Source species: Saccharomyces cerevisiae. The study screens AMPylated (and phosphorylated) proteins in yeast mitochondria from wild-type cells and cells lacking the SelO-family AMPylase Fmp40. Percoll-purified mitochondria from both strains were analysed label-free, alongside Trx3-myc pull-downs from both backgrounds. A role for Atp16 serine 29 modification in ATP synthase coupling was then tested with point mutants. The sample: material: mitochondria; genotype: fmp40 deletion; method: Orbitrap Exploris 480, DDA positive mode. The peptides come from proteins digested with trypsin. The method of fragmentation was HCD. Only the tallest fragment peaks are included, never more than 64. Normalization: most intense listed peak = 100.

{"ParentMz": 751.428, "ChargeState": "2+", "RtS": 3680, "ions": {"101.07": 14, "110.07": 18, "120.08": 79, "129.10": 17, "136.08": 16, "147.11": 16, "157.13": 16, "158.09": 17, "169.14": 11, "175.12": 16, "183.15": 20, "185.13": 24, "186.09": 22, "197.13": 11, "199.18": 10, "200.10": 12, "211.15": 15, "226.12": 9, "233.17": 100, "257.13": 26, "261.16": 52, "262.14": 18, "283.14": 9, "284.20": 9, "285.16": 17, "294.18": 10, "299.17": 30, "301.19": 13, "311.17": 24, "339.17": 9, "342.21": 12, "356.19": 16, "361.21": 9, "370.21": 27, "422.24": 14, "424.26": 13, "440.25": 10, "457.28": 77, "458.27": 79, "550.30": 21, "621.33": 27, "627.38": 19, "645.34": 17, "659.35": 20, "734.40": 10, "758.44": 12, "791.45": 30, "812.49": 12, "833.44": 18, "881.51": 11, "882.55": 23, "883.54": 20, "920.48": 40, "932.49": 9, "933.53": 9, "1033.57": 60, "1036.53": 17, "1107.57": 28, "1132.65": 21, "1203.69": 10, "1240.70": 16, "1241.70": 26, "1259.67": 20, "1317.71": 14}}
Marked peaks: 147.11 y(1), 294.18 y(2), 422.24 y(3), 550.30 y(5), 621.33 y(6), 791.45 y(8), 920.48 y(9), 1033.57 y(10), 1132.65 y(11), 1203.69 y(12), 1317.71 y(13), 659.35 y(13) 2+, 185.13 b(2), 299.17 b(3), 370.21 b(4), 881.51 b(9), 129.10 y(1)-H2O, 157.13 a(2), 342.21 a(4), 200.10 int. AGA, 257.13 int. ANA, 284.20 int. AVI, 285.16 int. NAV, 356.19 int. ANAV, 101.07 imm(Q), 120.08 imm(F)
Best candidate: IANAVIEGLAGAQFK (firm)
Modifications: none; Chemical formula: C68H112N18O20; Matched intensity: 42%; Protein: Acetyl-CoA hydrolase (ACH1, P32316); Organism: Saccharomyces cerevisiae; Order not shown by the fragments: I1-A2, G8-L9, G11-A12